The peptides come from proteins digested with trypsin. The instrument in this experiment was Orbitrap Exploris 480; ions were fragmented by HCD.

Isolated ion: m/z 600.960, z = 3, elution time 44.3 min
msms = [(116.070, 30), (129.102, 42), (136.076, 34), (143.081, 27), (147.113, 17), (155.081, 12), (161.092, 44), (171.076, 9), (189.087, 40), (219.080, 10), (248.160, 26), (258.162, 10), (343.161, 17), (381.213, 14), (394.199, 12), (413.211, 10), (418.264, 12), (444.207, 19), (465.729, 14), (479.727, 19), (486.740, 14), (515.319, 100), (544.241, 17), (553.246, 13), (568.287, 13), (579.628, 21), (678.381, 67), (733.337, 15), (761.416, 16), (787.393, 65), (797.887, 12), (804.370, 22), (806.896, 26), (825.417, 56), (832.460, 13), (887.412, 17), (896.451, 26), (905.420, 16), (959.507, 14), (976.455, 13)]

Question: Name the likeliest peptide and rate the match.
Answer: STTDKAEATAM[Oxidation]YPGITK
Assignment confidence: 99%

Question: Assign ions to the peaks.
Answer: 116.070 y2-NH3++, 129.102 y1-H2O, 136.076 imm. Y, 147.113 y1, 155.081 internal PG, 161.092 a2, 171.076 b2-H2O, 189.087 b2, 219.080 internal AM[Oxidation], 248.160 y2, 258.162 y5++, 381.213 y7-CH4SO++, 413.211 y7++, 418.264 y4, 444.207 b9-H2O++, 479.727 b10-H2O++, 515.319 y5, 553.246 b11-H2O++, 579.628 prec-CH4SO+++, 678.381 y6, 733.337 b7, 761.416 y7-CH4SO, 797.887 y15-H2O++, 804.370 b8, 806.896 y15++, 825.417 y7, 832.460 y8-CH4SO, 887.412 b9-H2O, 896.451 y8, 905.420 b9, 976.455 b10

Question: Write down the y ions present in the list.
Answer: y1, y2, y4, y5, y6, y7, y8 and y15.

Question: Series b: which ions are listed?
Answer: b2, b7, b8, b9 and b10.

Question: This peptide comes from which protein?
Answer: Small ribosomal subunit protein bS20 (rpsT, A0A3E4IPG9, Bacteroides intestinalis), residues 37 to 53.